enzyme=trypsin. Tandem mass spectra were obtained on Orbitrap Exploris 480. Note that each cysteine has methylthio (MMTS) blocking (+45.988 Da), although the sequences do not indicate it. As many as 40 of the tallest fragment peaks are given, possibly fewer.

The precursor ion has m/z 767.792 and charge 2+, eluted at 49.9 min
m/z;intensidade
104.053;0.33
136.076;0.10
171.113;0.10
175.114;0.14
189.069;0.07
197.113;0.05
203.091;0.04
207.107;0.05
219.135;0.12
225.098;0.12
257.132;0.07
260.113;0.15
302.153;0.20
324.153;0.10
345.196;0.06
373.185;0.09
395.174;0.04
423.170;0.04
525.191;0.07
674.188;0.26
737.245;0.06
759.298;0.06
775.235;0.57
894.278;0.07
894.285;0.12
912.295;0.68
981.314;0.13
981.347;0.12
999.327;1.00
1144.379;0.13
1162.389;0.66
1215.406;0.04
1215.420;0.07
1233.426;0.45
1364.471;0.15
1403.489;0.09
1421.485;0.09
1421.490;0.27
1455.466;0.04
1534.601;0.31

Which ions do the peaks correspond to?
104.05 -> M immonium, 136.08 -> Y immonium, 171.11 -> b2, 189.07 -> internal GM, 225.10 -> internal SH, 302.15 -> b3, 423.17 -> internal GMAY, 525.19 -> y4, 674.19 -> y5, 775.24 -> y6, 894.29 -> y7-H2O, 912.30 -> y7, 981.31 -> y8-H2O, 999.33 -> y8, 1144.38 -> y9-H2O, 1162.39 -> y9, 1215.42 -> y10-H2O, 1233.43 -> y10, 1364.47 -> y11, 1403.49 -> y12-H2O, 1421.49 -> y12

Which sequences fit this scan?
{"IGMAYSHTCSNCR": "99%"}

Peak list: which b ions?
b2 and b3.